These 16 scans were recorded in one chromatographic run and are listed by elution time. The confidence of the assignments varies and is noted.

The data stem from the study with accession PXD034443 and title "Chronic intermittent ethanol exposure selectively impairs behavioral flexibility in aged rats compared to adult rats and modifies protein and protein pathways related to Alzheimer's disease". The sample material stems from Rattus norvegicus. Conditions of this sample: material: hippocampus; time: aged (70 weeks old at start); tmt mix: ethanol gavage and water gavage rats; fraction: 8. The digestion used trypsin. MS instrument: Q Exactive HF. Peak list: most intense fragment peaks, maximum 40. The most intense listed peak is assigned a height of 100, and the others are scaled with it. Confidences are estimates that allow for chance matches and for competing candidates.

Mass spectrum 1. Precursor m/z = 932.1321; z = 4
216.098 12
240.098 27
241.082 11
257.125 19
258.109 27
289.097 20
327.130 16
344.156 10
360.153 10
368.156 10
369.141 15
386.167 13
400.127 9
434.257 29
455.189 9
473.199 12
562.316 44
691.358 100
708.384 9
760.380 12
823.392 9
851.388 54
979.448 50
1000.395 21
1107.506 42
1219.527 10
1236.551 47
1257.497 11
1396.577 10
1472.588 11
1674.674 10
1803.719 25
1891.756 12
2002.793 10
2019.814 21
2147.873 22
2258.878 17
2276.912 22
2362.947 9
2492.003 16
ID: [TMTpro]-EQEC[Carbamidomethyl]QQEC[Carbamidomethyl]QQESQQESQQESQQEQQGSS plus a sodium ion in place of a proton (+21.982 Da), site not determined
Estimated confidence: possible, 40%
Runners-up: n/a
Ions assigned:
  216.098 SQ internal
  240.098 QE-H2O internal
  257.125 QQ internal
  258.109 QE internal
  289.097 C[Carbamidomethyl]Q internal
  344.156 SQQ internal
  360.153 y4-H2O
  368.156 QQE-H2O internal
  386.167 QQE internal
  434.257 b1
  473.199 QQES internal
  562.316 b2
  691.358 b3
  823.392 a4
  851.388 b4
  979.448 b5
  1000.395 y9
  1107.506 b6
  1219.527 b7-NH3
  1236.551 b7
  1257.497 y11
  1396.577 b8
  1472.588 y13

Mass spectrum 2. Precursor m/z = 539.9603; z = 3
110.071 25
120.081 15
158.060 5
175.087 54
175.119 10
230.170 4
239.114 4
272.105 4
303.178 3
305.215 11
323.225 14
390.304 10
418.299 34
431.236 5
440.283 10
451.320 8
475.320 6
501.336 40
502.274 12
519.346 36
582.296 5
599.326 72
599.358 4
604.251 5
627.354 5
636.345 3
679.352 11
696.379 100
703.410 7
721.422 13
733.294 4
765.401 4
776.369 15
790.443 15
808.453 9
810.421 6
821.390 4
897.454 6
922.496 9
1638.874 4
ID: [TMTpro]-ITW[Oxidation]SNPPAQGAR
Estimated confidence: probable, 90%
Runners-up: n/a
Mods: a TMTpro tag on the N-terminus and oxidation on W3; Taxon: Rattus norvegicus; Residues the ladder does not order: G10-A11
Ions assigned:
  175.119 y1
  303.178 y3
  305.215 intact tag
  390.304 a1
  418.299 b1
  431.236 y4
  501.336 b2-H2O
  502.274 y5
  519.346 b2
  582.296 y6-NH3
  599.326 y6
  679.352 y7-NH3
  696.379 y7
  703.410 b3-H2O
  721.422 b3
  790.443 b4-H2O
  808.453 b4
  810.421 y8
  897.454 y9
  922.496 b5

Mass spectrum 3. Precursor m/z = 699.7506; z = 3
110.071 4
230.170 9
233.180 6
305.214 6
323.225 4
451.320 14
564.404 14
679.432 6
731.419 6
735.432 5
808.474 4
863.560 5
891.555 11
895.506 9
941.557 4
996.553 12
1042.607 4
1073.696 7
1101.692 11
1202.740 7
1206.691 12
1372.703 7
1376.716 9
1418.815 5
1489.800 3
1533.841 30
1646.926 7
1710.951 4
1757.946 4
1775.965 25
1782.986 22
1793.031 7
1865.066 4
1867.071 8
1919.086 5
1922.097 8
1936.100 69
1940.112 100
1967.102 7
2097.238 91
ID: [TMTpro]-N[Ammonia-loss]GK[TMTpro]PITSEDIK[TMTpro]
Estimated confidence: likely, 75%
Runners-up: n/a
Ions assigned:
  305.214 intact tag
  451.320 y1
  564.404 y2
  679.432 y3
  808.474 y4
  863.560 a3
  891.555 b3
  895.506 y5
  996.553 y6
  1073.696 a5
  1101.692 b5
  1202.740 b6
  1206.691 y8
  1418.815 b8
  1533.841 b9
  1646.926 b10
  2097.238 precursor

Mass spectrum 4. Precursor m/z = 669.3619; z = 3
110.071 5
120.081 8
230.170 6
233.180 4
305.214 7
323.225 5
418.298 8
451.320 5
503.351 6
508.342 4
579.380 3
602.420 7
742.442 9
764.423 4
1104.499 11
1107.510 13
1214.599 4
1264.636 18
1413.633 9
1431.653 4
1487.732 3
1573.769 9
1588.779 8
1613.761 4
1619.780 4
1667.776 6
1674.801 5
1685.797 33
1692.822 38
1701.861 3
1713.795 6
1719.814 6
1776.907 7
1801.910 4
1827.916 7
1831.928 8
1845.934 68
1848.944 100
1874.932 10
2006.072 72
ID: [TMTpro]-LTSSVTAYDYAGK[TMTpro] + a sodium ion in place of a proton (+21.982 Da) (site open)
Estimated confidence: possible, 40%
Runners-up: n/a
Ions assigned:
  305.214 intact tag
  418.298 b1
  451.320 y1
  508.342 y2
  579.380 y3
  742.442 y4
  1214.599 y8
  1264.636 b9
  1487.732 y11
  1588.779 y12
  2006.072 precursor

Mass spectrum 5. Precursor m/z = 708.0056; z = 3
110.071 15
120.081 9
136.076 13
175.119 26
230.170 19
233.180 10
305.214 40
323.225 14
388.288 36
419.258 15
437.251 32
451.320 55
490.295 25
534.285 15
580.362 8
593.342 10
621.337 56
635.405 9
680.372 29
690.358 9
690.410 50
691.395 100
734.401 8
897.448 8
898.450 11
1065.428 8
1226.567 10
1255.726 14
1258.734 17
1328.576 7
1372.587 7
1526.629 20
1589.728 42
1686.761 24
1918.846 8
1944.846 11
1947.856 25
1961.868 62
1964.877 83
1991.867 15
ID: [TMTpro]-NDSIPQEDFTPDVYR with a sodium ion in place of a proton (+21.982 Da); the site is not settled
Estimated confidence: possible, 40%
Runners-up: n/a
Ions assigned:
  120.081 imm(F)
  136.076 imm(Y)
  175.119 y1
  305.214 intact tag
  419.258 b1
  437.251 y3
  534.285 b2
  734.401 b4
  897.448 y7

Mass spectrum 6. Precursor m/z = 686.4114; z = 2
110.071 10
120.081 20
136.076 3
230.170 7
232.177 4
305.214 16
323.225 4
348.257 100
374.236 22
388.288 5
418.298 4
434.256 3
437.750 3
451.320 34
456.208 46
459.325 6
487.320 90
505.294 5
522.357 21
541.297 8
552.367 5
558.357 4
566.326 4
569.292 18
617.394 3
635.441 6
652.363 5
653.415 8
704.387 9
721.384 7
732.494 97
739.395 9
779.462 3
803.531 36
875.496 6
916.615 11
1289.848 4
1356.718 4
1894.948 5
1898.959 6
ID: [TMTpro]-C[Trioxidation]LAALPK[TMTpro]
Estimated confidence: probable, 90%
Runners-up: n/a
Mods: a TMTpro tag on the N-terminus, trioxidation on C1 and a TMTpro tag on K7; Taxon: Rattus norvegicus; Residues the ladder does not order: A4-P6
Ions assigned:
  305.214 intact tag
  451.320 y1
  456.208 b1
  541.297 a2
  569.292 b2
  732.494 y4
  803.531 y5
  916.615 y6

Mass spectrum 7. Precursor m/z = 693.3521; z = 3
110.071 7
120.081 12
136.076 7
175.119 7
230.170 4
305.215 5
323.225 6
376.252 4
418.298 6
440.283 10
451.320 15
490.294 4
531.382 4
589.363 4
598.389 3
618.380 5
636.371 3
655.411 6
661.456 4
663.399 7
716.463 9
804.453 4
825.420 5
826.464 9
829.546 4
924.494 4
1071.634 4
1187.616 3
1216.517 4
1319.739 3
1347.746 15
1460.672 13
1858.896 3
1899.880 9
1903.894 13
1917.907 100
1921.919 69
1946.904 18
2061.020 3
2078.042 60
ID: no peptide assigned

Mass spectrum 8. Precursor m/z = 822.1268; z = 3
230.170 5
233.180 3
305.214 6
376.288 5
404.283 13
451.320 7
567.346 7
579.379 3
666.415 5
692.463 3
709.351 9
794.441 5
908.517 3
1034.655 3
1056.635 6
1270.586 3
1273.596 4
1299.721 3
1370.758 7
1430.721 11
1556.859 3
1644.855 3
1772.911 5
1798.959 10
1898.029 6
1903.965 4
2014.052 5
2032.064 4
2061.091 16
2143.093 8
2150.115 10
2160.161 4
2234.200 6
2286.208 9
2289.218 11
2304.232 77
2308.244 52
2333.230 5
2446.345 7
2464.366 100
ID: [TMTpro]-VYVGNASVAQDITQLQK[TMTpro], carrying a sodium ion in place of a proton (+21.982 Da) at an undetermined site
Estimated confidence: probable, 90%
Runners-up: n/a
Taxon: Rattus norvegicus
Ions assigned:
  305.214 intact tag
  376.288 a1
  404.283 b1
  451.320 y1
  567.346 b2
  579.379 y2
  666.415 b3
  692.463 y3
  908.517 b6
  1034.655 y6
  1299.721 y8
  1370.758 y9
  1430.721 b11
  1556.859 y11
  1644.855 b13
  1772.911 b14
  1798.959 y14
  1898.029 y15
  2014.052 b16
  2061.091 y16
  2464.366 precursor

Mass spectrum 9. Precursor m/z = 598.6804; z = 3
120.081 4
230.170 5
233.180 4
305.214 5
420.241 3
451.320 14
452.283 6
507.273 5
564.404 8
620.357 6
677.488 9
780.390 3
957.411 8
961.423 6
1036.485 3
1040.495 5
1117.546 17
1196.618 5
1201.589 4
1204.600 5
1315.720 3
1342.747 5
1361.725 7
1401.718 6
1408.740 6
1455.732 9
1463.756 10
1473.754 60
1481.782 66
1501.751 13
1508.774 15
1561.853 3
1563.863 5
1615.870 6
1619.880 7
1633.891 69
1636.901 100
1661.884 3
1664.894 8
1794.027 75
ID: [TMTpro]-FIQASEDLLK[TMTpro] with a sodium ion in place of a proton (+21.982 Da); the site is not settled
Estimated confidence: possible, 40%
Runners-up: n/a
Ions assigned:
  120.081 imm(F)
  305.214 intact tag
  451.320 y1
  452.283 b1
  507.273 y6-NH3(2+)
  564.404 y2
  677.488 y3
  1117.546 b7
  1342.747 y9
  1794.027 precursor

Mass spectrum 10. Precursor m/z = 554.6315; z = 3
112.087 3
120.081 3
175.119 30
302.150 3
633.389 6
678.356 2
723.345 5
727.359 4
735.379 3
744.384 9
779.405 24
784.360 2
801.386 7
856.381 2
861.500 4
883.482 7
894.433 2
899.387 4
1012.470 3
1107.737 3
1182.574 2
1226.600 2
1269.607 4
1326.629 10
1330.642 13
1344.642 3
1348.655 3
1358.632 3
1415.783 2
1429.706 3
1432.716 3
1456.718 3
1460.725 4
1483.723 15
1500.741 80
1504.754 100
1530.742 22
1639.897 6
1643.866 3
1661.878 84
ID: [TMTpro]-ASGIIDTLFQDR, carrying a sodium ion in place of a proton (+21.982 Da) at an undetermined site
Estimated confidence: possible, 40%
Runners-up: n/a
Ions assigned:
  112.087 imm(R-NH3)
  120.081 imm(F)
  175.119 y1
  633.389 b4
  678.356 y5
  779.405 y6
  883.482 b6
  899.387 y7-NH3
  1012.470 y8-NH3
  1182.574 y10-NH3
  1269.607 y11-NH3
  1661.878 precursor

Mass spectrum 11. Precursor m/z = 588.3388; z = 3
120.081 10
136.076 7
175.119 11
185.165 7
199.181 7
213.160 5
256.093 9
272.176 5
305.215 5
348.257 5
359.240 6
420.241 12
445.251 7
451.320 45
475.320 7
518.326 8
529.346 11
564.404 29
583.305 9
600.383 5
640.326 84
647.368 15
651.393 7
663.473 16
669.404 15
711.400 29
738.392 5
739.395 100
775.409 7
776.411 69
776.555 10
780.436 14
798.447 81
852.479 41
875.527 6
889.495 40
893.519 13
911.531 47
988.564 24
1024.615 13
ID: [TMTpro]-DYGVLLES[Dehydrated]AGIALR
Estimated confidence: probable, 90%
Runners-up: n/a
Mods: a TMTpro tag on the N-terminus and dehydration on S8; Taxon: Rattus norvegicus; Residues the ladder does not order: G10-I11, A12-L13
Ions assigned:
  136.076 imm(Y)
  175.119 y1
  185.165 VL-CO internal
  213.160 VL internal
  305.215 intact tag
  359.240 y3
  420.241 b1
  529.346 y5
  583.305 b2
  600.383 y6
  640.326 b3
  651.393 y7-H2O
  669.404 y7
  711.400 a4
  739.395 b4
  780.436 y8-H2O
  798.447 y8
  852.479 b5
  893.519 y9-H2O
  911.531 y9
  1024.615 y10

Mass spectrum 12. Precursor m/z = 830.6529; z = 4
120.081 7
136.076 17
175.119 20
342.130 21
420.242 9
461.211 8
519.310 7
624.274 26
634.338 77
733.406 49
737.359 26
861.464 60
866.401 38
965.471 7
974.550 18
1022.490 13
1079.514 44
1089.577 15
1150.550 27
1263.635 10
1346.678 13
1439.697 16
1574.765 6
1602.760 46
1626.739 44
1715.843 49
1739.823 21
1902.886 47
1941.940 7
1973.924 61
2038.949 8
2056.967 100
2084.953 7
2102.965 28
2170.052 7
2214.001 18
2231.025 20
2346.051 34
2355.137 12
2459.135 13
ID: [TMTpro]-DVDVQIDQEAYLPEDIAGGVEIYNGDR plus a sodium ion in place of a proton (+21.982 Da), site not determined
Estimated confidence: probable, 90%
Runners-up: n/a
Taxon: Rattus norvegicus
Ions assigned:
  136.076 imm(Y)
  175.119 y1
  420.242 b1
  461.211 y4
  519.310 b2
  624.274 y5
  634.338 b3
  733.406 b4
  737.359 y6
  861.464 b5
  866.401 y7
  965.471 y8
  974.550 b6
  1022.490 y9
  1079.514 y10
  1089.577 b7
  1150.550 y11
  1263.635 y12
  1346.678 b9
  1626.739 y15
  1739.823 y16
  1902.886 y17
  1941.940 b14
  1973.924 y18
  2038.949 b15-H2O
  2056.967 b15
  2084.953 y19-H2O
  2102.965 y19
  2170.052 b16
  2214.001 y20-NH3
  2231.025 y20
  2346.051 y21
  2355.137 b19
  2459.135 y22

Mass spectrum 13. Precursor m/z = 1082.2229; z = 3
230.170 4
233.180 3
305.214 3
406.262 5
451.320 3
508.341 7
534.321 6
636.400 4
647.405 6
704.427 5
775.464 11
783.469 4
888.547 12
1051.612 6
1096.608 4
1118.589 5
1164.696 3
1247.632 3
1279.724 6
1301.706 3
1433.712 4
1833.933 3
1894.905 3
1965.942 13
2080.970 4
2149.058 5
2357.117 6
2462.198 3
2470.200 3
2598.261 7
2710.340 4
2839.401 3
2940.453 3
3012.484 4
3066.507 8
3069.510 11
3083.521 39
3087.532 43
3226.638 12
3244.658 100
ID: [TMTpro]-TQLGAIYIDASC[Carbamidomethyl]LTWEGQQFQGK[TMTpro] plus a sodium ion in place of a proton (+21.982 Da), site not determined
Estimated confidence: probable, 90%
Runners-up: n/a
Taxon: Rattus norvegicus
Ions assigned:
  305.214 intact tag
  406.262 b1
  451.320 y1
  508.341 y2
  534.321 b2
  636.400 y3
  647.405 b3
  704.427 b4
  775.464 b5
  783.469 y4
  888.547 b6
  1051.612 b7
  1096.608 y7
  1164.696 b8
  1247.632 y8
  1279.724 b9
  1433.712 y9
  1894.905 y13
  1965.942 y14
  2080.970 y15
  2149.058 b16
  2357.117 y17
  2462.198 b19
  2470.200 y18
  2598.261 y20
  2839.401 y22
  3244.658 precursor

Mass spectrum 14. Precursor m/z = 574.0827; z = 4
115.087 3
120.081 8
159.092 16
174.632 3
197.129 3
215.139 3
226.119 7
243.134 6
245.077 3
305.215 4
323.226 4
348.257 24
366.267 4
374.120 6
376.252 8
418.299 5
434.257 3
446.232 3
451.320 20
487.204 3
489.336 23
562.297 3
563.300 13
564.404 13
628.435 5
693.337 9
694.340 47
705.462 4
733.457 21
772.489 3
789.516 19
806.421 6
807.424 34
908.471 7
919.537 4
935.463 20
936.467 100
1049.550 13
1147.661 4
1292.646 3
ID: [TMTpro]-ALPFWN[Deamidated]EEIVPQIK[TMTpro]
Estimated confidence: probable, 95%
Runners-up: n/a
Mods: a TMTpro tag on the N-terminus, deamidation on N6 and a TMTpro tag on K14; Taxon: Rattus norvegicus; Residues the ladder does not order: P3-F4, N6-E8, I9-V10, P11-Q12
Ions assigned:
  120.081 imm(F)
  159.092 imm(W)
  305.215 intact tag
  348.257 a1
  374.120 N[Deamidated]EE internal
  376.252 b1
  451.320 y1
  487.204 N[Deamidated]EEI internal
  489.336 b2
  564.404 y2
  705.462 a4
  733.457 b4
  772.489 y4-NH3
  789.516 y4
  919.537 b5
  1292.646 b8

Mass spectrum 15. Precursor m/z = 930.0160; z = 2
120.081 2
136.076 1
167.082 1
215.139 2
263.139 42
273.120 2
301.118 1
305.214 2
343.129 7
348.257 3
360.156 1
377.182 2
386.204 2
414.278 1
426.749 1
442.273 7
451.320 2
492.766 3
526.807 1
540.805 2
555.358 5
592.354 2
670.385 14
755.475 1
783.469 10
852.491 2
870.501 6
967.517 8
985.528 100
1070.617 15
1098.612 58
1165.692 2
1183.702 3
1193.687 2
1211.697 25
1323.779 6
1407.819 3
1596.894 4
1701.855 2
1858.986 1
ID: [TMTpro]-HLDLSDLILTGNPF
Estimated confidence: confident, 99%
Runners-up: n/a
Mods: a TMTpro tag on the N-terminus; Residues the ladder does not order: L9-G11, P13-F14
Ions assigned:
  120.081 imm(F)
  215.139 LT internal
  263.139 y2
  273.120 TGN internal
  305.214 intact tag
  360.156 y3-NH3
  377.182 y3
  386.204 LTGN internal
  414.278 a1
  442.273 b1
  540.805 b7-H2O(2+)
  555.358 b2
  670.385 b3
  755.475 a4
  783.469 b4
  852.491 b5-H2O
  870.501 b5
  967.517 b6-H2O
  985.528 b6
  1070.617 a7
  1098.612 b7
  1183.702 a8
  1193.687 b8-H2O
  1211.697 b8
  1407.819 b10-H2O
  1596.894 b12

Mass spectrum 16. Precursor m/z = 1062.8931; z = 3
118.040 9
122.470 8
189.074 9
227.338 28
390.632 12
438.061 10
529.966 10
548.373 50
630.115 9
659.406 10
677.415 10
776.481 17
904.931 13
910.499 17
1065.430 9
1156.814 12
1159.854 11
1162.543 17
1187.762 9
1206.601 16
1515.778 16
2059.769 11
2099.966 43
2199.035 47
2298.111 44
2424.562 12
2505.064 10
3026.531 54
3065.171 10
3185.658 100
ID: [TMTpro]-LDQLFEMADQYQYQVVLVEPK[TMTpro] plus a sodium ion in place of a proton (+21.982 Da), site not determined
Estimated confidence: possible, 40%
Runners-up: n/a
Ions assigned:
  548.373 y2
  659.406 y3-H2O
  677.415 y3
  776.481 y4
  2099.966 b14
  2199.035 b15
  2298.111 b16